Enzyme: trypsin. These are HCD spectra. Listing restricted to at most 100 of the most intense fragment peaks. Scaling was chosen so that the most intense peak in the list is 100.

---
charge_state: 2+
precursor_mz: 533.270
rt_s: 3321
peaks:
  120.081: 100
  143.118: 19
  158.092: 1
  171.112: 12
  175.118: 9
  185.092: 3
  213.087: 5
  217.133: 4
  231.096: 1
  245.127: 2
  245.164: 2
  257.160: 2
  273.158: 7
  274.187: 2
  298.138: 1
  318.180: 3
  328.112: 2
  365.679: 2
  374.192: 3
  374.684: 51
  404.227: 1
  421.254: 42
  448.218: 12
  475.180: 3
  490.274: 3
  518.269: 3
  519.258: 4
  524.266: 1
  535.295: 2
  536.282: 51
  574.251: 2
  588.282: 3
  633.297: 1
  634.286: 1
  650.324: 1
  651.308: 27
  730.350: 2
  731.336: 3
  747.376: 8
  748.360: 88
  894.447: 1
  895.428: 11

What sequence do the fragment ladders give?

The precursor m/z of 533.270 at charge 2+ translates to a neutral mass of 1064.525 Da.

The y-ion series, read from the C-terminus, with a start of 19.018 (water plus a proton):
y1 175.118: +156.100 = R
y2 274.187: +99.069 = V
y3 421.254: +147.067 = F
y4 536.282: +115.028 = a gap consistent with D
y5 651.308: +115.026 = D
y6 748.360: +97.052 = P
y7 895.428: +147.068 = F
Last y ion to MH+: 170.10 = a gap (could be A + V, or G + L/I, in either order)

b fragments, read from the N-terminus, starting with one proton (1.007):
b2 171.112: +170.105 = a gap (could be A + V, or G + L/I, in either order)
b3 318.180: +147.068 = F

Sequence with mass gaps: <170.105>FPD<115.028>FVR.

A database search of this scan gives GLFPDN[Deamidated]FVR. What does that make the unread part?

GL weighs 170.106, for the gap of 170.105.
N[Deamidated] weighs 115.027, for the gap of 115.028.
Whole peptide: calculated 1064.529 Da, measured 1064.525.

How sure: 99%
Explained peaks: imm(F) (120.081), a2 (143.118), y1-NH3 (158.092), b2 (171.112), y1 (175.118), internal-PD-CO (185.092), internal-PD (213.087), internal-FP-CO (217.133), internal-FP (245.127), y2-NH3 (257.160), y2 (274.187), b3 (318.180), internal-PDN[Deamidated] (328.112), y6-H2O²⁺ (365.679), y6²⁺ (374.684), y3-NH3 (404.227), y3 (421.254), y7²⁺ (448.218), internal-FPDN[Deamidated] (475.180), y4-H2O (518.269), y4-NH3 (519.258), p-H2O²⁺ (524.266), y4 (536.282), internal-PDN[Deamidated]FV (574.251), y5-H2O (633.297), y5-NH3 (634.286), y5 (651.308), y6-H2O (730.350), y6-NH3 (731.336), y6 (748.360), y7 (895.428)